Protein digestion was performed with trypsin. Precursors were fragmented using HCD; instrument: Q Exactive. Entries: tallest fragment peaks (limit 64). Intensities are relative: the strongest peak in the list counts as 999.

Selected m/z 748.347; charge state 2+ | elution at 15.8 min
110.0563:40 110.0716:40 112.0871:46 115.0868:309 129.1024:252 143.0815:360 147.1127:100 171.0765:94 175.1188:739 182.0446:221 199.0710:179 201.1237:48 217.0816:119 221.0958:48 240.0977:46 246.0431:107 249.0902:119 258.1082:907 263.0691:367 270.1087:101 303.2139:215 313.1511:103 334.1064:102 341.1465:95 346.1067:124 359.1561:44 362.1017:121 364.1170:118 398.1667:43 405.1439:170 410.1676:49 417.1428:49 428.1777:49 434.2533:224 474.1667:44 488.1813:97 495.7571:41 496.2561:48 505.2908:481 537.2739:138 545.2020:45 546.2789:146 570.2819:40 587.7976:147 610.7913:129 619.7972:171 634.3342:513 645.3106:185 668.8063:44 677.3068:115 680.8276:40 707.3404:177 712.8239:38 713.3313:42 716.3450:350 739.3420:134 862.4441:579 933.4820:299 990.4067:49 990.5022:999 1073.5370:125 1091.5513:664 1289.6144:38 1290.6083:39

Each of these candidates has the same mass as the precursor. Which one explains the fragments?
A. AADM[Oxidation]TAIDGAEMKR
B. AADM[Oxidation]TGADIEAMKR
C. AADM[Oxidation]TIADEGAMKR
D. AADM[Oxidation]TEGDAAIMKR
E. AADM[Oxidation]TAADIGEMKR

B: AADM[Oxidation]TGADIEAMKR. Number of matched b and y ions: 14 for A, 17 for B, 14 for C, 13 for D and 13 for E.

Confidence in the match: 0.99
Assignments:
  112.0871 imm(R-17)
  115.0868 a2
  143.0815 b2
  175.1188 y1
  221.0958 internal-M[Oxidation]T-28
  240.0977 b3-18
  249.0902 internal-M[Oxidation]T
  258.1082 b3
  263.0691 internal-DM[Oxidation]
  303.2139 y2
  334.1064 internal-ADM[Oxidation]
  341.1465 b4-64
  346.1067 internal-DM[Oxidation]T-18
  364.1170 internal-DM[Oxidation]T
  405.1439 b4
  434.2533 y3
  488.1813 b5-18
  495.7571 y9^2
  496.2561 y9^2 13C
  505.2908 y4
  537.2739 y10-18^2
  545.2020 b6-18
  546.2789 y10^2
  587.7976 y11-64^2
  610.7913 y11-18^2
  619.7972 y11^2
  634.3342 y5
  645.3106 y12-64^2
  677.3068 y12^2
  680.8276 y13-64^2
  712.8239 y13^2
  713.3313 y13^2 13C
  716.3450 parent-64^2
  739.3420 parent-18^2
  862.4441 y7
  933.4820 y8
  990.5022 y9
  1073.5370 y10-18
  1091.5513 y10
  1289.6144 y12-64
  1290.6083 y12-64 13C